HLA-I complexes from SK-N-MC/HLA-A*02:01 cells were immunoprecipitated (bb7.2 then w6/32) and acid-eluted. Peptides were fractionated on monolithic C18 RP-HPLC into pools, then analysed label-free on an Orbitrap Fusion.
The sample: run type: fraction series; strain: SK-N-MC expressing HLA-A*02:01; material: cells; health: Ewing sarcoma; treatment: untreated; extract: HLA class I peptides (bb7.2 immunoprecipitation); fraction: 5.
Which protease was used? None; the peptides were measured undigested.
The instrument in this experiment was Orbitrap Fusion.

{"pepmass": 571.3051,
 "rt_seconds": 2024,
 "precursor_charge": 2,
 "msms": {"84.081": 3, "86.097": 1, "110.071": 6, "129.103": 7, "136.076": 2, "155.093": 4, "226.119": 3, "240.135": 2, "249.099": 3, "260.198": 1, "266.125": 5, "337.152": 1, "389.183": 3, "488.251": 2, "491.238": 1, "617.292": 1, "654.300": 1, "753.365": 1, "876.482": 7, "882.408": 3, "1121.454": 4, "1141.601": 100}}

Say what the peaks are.
84.08 → immonium K-NH3
86.10 → immonium L/I
110.07 → immonium H
136.08 → immonium Y
249.10 → b2-NH3
260.20 → y2
266.13 → b2
389.18 → internal PQY
488.25 → internal PQYV
491.24 → b4
617.29 → internal PQYVE
654.30 → b5
753.37 → b6
876.48 → y7
882.41 → b7
1141.60 → parent

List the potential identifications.
HQPQYVEKL (firm, 99%)

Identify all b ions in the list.
b2, b4, b5, b6 and b7.

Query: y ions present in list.
y2 and y7.